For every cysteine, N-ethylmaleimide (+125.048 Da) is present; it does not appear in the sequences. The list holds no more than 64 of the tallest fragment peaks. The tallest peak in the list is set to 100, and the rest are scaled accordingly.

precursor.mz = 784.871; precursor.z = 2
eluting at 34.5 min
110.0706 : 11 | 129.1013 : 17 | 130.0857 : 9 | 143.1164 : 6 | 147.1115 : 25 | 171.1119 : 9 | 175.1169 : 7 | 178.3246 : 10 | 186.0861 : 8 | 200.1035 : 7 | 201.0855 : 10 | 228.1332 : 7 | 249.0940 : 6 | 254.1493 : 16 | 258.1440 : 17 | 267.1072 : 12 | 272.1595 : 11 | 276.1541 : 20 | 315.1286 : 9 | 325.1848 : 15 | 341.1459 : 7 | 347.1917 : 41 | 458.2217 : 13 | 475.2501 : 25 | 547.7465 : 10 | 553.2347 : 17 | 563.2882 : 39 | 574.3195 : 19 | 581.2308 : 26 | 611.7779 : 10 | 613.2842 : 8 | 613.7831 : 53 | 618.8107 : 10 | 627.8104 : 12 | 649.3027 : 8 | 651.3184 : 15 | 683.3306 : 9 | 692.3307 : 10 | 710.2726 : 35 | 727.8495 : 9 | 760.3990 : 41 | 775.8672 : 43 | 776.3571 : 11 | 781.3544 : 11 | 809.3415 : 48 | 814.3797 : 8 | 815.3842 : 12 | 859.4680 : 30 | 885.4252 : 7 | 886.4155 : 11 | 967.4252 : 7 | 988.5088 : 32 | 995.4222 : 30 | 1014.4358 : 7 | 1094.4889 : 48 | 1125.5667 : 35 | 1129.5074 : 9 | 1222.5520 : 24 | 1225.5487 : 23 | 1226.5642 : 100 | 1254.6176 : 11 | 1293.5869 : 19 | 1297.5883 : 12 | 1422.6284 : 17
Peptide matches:
1. GGAEEHEVWVQAEK	confident, 99%
Bond coverage: 12 of 13 | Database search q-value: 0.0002
Fragment assignments: {"imm H": 110.0706, "y1-H2O": 129.1013, "y1-NH3": 130.0857, "y1": 147.1115, "b3": 186.0861, "internal-QA": 200.1035, "internal-AE": 201.0855, "internal-VQ": 228.1332, "y2-H2O": 258.1440, "internal-EH": 267.1072, "y2": 276.1541, "b4": 315.1286, "y3": 347.1917, "y4-NH3": 458.2217, "y4": 475.2501, "b10 2+": 547.7465, "a6": 553.2347, "y9 2+": 563.2882, "y5": 574.3195, "b6": 581.2308, "b11 2+": 611.7779, "y10 2+": 627.8104, "y11-H2O 2+": 683.3306, "y11 2+": 692.3307, "b7": 710.2726, "y12 2+": 727.8495, "y6": 760.3990, "prec-H2O 2+": 775.8672, "prec-NH3 2+": 776.3571, "b8": 809.3415, "y7": 859.4680, "a9": 967.4252, "y8": 988.5088, "b9": 995.4222, "b10": 1094.4889, "y9": 1125.5667, "b11": 1222.5520, "y10": 1254.6176, "b12": 1293.5869, "b13": 1422.6284}

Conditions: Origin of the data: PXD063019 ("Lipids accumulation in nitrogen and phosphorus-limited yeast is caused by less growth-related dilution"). Organisms in this study: Yarrowia lipolytica and Rhodotorula toruloides. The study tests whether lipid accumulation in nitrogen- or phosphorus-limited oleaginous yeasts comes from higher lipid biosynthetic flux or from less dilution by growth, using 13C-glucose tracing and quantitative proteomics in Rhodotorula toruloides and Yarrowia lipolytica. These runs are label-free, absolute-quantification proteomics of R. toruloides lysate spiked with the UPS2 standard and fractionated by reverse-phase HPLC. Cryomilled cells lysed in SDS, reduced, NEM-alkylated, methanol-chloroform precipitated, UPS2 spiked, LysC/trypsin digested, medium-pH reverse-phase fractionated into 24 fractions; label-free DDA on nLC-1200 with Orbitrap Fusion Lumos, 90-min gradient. The sample: strain: IFO0880; material: cells; method: label-free data-dependent acquisition, Orbitrap Fusion Lumos. Peptides were generated by digestion with trypsin. For these spectra the fragmentation method was HCD.